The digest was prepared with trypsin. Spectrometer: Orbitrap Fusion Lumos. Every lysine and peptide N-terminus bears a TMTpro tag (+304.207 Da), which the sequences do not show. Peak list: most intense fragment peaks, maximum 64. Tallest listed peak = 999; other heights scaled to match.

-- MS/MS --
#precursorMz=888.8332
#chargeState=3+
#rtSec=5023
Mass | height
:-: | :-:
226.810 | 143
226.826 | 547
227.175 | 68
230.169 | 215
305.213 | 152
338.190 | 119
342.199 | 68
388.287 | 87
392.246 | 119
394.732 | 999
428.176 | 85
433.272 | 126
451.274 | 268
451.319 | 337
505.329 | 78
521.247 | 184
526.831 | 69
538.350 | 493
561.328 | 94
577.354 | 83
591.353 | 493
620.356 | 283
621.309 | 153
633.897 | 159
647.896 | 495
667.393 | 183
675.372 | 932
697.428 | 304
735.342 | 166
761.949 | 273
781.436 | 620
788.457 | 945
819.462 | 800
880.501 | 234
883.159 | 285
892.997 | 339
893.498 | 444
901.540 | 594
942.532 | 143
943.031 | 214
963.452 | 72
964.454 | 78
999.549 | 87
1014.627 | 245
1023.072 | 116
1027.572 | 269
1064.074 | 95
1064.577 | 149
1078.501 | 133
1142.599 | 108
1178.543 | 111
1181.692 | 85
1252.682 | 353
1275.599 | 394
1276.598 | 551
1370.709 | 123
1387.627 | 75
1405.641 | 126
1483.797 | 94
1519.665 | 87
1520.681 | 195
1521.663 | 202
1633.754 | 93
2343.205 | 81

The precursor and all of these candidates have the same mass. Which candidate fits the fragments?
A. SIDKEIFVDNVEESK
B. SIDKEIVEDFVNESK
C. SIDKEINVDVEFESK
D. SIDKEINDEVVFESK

Option B. How many b and y ions does each candidate match? 15 for A, 24 for B, 15 for C and 15 for D.

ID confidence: 0.99
Fragment matches: 451.319 (y1), 538.350 (y2), 667.393 (y3), 781.436 (y4), 880.501 (y5), 1027.572 (y6), 1142.599 (y7), 1370.709 (y9), 1483.797 (y10), 1023.072 (y12 2+), 392.246 (b1), 505.329 (b2), 620.356 (b3), 526.831 (b4 2+), 1181.692 (b5), 591.353 (b5 2+), 647.896 (b6 2+), 697.428 (b7 2+), 761.949 (b8 2+), 819.462 (b9 2+), 892.997 (b10 2+), 942.532 (b11 2+), 999.549 (b12 2+), 1064.074 (b13 2+), 883.159 (prec-NH3 3+), 342.199 (int(EIV)), 305.213 (cleaved tag), 893.498 (b10 2+ isotope), 943.031 (b11 2+ isotope), 1064.577 (b13 2+ isotope)